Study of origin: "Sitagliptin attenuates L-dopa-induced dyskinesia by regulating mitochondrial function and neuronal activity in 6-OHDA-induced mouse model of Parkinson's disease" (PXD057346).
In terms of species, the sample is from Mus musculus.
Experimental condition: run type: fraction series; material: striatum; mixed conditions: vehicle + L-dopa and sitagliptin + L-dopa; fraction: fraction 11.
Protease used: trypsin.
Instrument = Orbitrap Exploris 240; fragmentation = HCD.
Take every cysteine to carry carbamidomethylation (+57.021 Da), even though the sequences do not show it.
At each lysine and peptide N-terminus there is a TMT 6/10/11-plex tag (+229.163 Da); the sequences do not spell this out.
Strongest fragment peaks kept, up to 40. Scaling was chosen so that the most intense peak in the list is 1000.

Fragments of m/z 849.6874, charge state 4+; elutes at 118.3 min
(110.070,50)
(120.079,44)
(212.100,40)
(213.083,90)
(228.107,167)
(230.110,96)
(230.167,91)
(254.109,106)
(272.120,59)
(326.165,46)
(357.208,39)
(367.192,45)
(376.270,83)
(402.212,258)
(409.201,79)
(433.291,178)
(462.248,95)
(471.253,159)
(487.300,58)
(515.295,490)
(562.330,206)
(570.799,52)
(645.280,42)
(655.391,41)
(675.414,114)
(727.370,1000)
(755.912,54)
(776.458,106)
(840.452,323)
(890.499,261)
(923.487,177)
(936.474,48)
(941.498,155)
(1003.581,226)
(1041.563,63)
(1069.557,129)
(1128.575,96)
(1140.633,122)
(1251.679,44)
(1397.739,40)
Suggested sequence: GDIPDLTQAPSSLMETLEQHLNTLEGK
How sure: 99%
PTMs: only the fixed ones
Calculated mass: 3394.7696 Da
Error: -14.4 ppm
Cleavages seen: 18 of 26
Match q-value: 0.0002
From protein: Clathrin coat assembly protein AP180 (Snap91, Q61548)
Observed mass: 3394.720 Da
Assignments:
(110.070,50) <Imm-H>
(120.079,44) <n/a>
(212.100,40) <internal TQ-18>
(213.083,90) <internal PD>
(228.107,167) <n/a>
(230.110,96) <internal TQ>
(230.167,91) <intact tag>
(254.109,106) <internal PSS-18>
(272.120,59) <internal PSS>
(326.165,46) <internal DIP>
(357.208,39) <n/a>
(367.192,45) <n/a>
(376.270,83) <y1>
(402.212,258) <b2>
(409.201,79) <n/a>
(433.291,178) <y2>
(462.248,95) <n/a>
(471.253,159) <n/a>
(487.300,58) <a3>
(515.295,490) <b3>
(562.330,206) <y3>
(570.799,52) <n/a>
(645.280,42) <internal PSSLME>
(655.391,41) <n/a>
(675.414,114) <y4>
(727.370,1000) <b5>
(755.912,54) <y11(2+)>
(776.458,106) <y5>
(840.452,323) <b6>
(890.499,261) <y6>
(923.487,177) <b7-18>
(936.474,48) <y14(2+)>
(941.498,155) <b7>
(1003.581,226) <y7>
(1041.563,63) <a8>
(1069.557,129) <b8>
(1128.575,96) <y18(2+)>
(1140.633,122) <y8>
(1251.679,44) <y9-17>
(1397.739,40) <y10>